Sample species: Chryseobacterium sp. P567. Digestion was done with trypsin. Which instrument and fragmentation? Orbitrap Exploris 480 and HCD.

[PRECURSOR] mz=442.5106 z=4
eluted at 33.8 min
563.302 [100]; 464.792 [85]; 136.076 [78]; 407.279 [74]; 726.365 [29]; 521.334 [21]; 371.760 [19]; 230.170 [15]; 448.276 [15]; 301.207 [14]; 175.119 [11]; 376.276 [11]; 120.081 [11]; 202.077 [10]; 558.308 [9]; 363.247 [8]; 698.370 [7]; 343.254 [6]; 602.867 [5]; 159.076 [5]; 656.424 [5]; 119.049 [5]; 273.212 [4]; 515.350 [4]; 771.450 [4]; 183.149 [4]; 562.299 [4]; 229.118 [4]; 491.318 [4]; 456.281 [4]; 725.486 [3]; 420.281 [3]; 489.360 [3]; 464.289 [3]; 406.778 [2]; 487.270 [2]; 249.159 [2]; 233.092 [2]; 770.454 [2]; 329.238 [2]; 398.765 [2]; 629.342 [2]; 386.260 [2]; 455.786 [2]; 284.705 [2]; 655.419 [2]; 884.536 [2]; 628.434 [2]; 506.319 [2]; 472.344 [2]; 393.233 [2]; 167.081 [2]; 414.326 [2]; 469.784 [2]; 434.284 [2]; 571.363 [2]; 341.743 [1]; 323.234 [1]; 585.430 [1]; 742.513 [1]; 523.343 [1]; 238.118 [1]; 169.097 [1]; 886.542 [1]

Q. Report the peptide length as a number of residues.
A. The peptide is 11 residues long.

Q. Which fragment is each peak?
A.
  120.081 immonium F
  136.076 immonium Y
  169.097 internal-AP
  175.119 y1+
  229.118 internal-LD
  230.170 whole tag
  273.212 a1+
  301.207 b1+
  323.234 y3++
  363.247 y4-NH3++
  371.760 y4++
  398.765 y5-NH3++
  407.279 y5++
  420.281 a2+
  448.276 b2+
  455.786 y6-H2O++
  456.281 y6-NH3++
  464.792 y6++
  515.350 y2-NH3+
  521.334 y7++
  563.302 b3+
  602.867 y8++
  628.434 y3-NH3+
  698.370 a4+
  725.486 y4-NH3+
  726.365 b4+
  742.513 y4+

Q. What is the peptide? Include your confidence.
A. [TMT6plex]-AFDYLDAPIK[TMT6plex]R
Confidence: 99%
Other candidates: -

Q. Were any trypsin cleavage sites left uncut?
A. The peptide has 1, after K10.

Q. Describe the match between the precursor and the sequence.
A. The m/z calculates to 442.5106, so the error is 0.0 ppm.

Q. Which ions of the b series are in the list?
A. b1, b2, b3 and b4.

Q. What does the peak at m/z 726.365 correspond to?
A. Ion b4+ is the peak at m/z 726.365: the first 4 residues (AFDY), charge 1+.